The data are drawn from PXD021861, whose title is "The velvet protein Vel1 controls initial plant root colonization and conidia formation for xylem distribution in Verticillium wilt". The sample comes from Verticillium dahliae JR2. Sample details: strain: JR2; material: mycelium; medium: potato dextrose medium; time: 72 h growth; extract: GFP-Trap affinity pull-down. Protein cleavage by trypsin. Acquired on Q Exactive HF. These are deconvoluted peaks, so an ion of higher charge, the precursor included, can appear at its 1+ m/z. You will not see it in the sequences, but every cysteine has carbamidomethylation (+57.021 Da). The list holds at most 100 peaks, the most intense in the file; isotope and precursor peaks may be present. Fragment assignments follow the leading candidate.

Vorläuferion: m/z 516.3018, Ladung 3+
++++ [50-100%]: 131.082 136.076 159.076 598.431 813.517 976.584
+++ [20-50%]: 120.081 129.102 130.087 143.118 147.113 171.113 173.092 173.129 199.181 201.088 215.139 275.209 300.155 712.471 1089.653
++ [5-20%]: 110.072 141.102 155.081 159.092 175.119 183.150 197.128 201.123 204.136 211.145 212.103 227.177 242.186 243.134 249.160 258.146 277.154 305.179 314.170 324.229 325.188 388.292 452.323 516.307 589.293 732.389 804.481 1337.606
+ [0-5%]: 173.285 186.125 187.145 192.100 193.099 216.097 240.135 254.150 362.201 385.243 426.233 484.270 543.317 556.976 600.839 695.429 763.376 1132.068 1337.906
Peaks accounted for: 131.082 a2+; 813.517 y7+; 136.076 imm Y; 598.431 y5+; 976.584 y8+; 159.076 b2+; 201.088 int(AE); 129.102 y1-H2O+; 171.113 int(AV); 143.118 int(AV-CO); 300.155 int(VAE); 173.092 int(AE-CO); 1089.653 y9+; 275.209 y2+; 215.139 int(EL-CO); 199.181 int(II-CO); 147.113 y1+; 130.087 y1-NH3+; 712.471 y6+; 258.146 b3+; 314.170 int(AEL); 388.292 y3+; 211.145 int(PI); 183.150 int(PI-CO); 325.188 int(NPI); 324.229 int(PII); 249.160 int(LY-CO); 243.134 int(EL); 242.186 int(IK); 227.177 int(II); 277.154 int(LY); 212.103 int(NP); 452.323 int(PIIK); 426.233 int(TNPI); 240.135 b3-H2O+; 216.097 int(TN)
Likeliest peptide: SAVAELYTNPIIKK
Estimated probability: 0.99
Competing matches: none in contention
Modifications: none
Chemical formula: C71H119N17O21
Monoisotopic mass: 1545.8766 Da
Mass error: +4.5 ppm
Backbone bonds with an ion: 10 of 13
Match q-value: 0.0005
Protein: Succinate-semialdehyde dehydrogenase, mitochondrial (BJF96_g7725, A0AA45AJF0)
Organism: Verticillium dahliae
Precursor neutral mass: 1545.884 Da